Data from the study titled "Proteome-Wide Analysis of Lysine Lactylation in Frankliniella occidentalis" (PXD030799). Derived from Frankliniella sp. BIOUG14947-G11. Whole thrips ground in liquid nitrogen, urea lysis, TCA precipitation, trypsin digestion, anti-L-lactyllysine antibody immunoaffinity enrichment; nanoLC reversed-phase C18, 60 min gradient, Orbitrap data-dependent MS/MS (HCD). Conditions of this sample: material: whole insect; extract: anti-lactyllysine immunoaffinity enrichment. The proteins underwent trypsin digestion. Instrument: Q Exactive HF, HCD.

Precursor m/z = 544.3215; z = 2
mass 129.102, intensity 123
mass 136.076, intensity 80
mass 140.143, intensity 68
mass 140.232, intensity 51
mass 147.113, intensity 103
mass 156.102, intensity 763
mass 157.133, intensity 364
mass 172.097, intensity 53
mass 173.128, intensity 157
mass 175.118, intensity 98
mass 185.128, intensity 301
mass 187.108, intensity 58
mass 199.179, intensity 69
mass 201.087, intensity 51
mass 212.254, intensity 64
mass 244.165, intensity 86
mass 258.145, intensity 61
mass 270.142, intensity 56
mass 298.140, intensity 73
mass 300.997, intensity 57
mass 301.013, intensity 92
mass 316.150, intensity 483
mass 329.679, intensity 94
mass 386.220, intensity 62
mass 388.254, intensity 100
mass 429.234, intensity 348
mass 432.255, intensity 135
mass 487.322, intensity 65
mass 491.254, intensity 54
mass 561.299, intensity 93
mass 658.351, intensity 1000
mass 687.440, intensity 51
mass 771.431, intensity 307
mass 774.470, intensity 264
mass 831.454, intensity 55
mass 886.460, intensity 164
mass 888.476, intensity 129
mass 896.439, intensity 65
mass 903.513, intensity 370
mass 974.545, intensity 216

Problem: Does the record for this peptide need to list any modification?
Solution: Yes, lactylation on K5.

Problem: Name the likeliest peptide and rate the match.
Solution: LAESK[Lactyl]VQIK, 90%

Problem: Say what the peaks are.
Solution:
  129.102 y1-H2O
  147.113 y1
  157.133 a2
  185.128 b2
  244.165 y4 2+
  388.254 y3
  487.322 y4
  687.440 y5
  774.470 y6
  903.513 y7
  974.545 y8